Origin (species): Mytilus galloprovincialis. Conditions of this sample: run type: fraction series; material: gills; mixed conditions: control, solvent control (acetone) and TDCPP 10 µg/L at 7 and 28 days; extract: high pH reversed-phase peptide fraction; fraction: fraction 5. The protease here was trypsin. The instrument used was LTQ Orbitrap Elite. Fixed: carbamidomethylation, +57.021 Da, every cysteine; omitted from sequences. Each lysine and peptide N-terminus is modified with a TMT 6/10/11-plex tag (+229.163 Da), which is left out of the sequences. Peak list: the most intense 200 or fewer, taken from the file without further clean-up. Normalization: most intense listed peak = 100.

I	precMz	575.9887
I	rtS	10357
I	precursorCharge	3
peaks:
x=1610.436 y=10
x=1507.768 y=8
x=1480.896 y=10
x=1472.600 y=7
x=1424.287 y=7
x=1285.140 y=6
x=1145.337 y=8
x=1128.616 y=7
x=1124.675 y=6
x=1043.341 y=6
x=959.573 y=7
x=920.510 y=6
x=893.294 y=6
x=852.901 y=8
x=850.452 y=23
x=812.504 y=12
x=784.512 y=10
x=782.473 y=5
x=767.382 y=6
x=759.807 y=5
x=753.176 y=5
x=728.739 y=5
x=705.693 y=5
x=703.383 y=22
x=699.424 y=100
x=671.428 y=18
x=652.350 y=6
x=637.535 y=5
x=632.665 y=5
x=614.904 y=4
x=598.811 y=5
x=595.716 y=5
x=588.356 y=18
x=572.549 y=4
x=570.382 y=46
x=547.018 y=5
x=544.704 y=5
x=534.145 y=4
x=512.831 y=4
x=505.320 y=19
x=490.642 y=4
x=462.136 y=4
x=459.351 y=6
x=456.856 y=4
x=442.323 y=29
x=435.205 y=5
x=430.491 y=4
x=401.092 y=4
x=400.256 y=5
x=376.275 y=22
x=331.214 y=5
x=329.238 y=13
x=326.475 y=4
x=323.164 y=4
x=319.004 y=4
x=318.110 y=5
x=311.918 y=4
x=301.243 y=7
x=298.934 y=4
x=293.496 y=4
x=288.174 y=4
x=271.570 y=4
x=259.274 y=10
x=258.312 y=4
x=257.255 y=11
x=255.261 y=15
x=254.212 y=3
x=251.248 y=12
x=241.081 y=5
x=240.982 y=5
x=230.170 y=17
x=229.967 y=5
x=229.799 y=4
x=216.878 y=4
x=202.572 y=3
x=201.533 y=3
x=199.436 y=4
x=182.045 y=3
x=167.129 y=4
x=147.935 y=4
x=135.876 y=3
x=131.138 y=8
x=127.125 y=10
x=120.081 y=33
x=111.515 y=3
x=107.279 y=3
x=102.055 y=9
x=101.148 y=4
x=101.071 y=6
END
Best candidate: VLQEIFDM(ox)EK
Conf.: high, 99%
Modified residues: oxidation on M8
Molecular formula: C72[13C]8H130N14[15N]2O23S
Calculated mass: 1724.9425 Da
Error: +1.1 ppm
Matched intensity: 55%
Bonds covered: 9 of 9
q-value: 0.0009
From protein: Tektin (MGAL_10B026084, A0A8B6GHQ1)
Protein positions: 420-429
Observed mass: 1724.944 Da
Order taken from the database: none
Ions assigned:
| m/z | ion |
|---|---|
| 376.275 | y1 |
| 505.320 | y2 |
| 652.350 | y3 |
| 767.382 | y4 |
| 329.238 | b1 |
| 442.323 | b2 |
| 570.382 | b3 |
| 699.424 | b4 |
| 812.504 | b5 |
| 959.573 | b6 |
| 588.356 | y3-CH4SO |
| 703.383 | y4-CH4SO |
| 850.452 | y5-CH4SO |
| 301.243 | a1 |
| 671.428 | a4 |
| 784.512 | a5 |
| 101.071 | imm. Q |
| 102.055 | imm. E |
| 120.081 | imm. F |
| 230.170 | tag ion |
| 127.125 | reporter |
| 131.138 | reporter |